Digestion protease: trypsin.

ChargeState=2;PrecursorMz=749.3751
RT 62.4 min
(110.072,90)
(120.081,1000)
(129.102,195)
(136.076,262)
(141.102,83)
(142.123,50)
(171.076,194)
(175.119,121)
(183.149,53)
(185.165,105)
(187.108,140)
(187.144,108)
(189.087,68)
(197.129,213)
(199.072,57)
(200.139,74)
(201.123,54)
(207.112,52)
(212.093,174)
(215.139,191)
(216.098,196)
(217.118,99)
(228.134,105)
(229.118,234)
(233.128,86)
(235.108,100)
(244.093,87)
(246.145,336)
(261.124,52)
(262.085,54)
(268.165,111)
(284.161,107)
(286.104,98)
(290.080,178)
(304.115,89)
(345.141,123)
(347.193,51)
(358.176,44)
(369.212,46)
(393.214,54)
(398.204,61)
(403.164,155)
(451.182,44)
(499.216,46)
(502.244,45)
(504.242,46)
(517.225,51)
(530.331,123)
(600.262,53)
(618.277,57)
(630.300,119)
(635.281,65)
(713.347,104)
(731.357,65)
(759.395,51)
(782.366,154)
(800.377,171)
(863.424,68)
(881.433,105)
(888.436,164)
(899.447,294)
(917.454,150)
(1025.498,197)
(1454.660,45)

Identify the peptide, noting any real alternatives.
#1 LTATDQTSVFSTNL (confidence 0.99)

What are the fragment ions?
120.081 [imm F]; 246.145 [y2]; 899.447 [b9-H2O]; 229.118 [y2-NH3]; 197.129 [b2-H2O]; 216.098 [TN internal]; 171.076 [TS-H2O internal]; 215.139 [b2]; 800.377 [b8-H2O]; 917.454 [b9]; 187.108 [SV internal]; 345.141 [TDQ internal]; 268.165 [b3-H2O]; 187.144 [a2]; 228.134 [y2-H2O]; 713.347 [b7-H2O]; 235.108 [FS internal]; 244.093 [DQ internal]; 189.087 [TS internal]; 731.357 [b7]; 207.112 [FS-CO internal]; 347.193 [y3]; 369.212 [b4-H2O]; 502.244 [b5]

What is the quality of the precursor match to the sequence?
The calculated m/z comes out at 749.3752, for an error of -0.1 ppm.

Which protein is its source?
Putative eukaryotic translation initiation factor 4b/4h (G4VM15), residues 280 to 293.

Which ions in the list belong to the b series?
b2, b5, b7 and b9.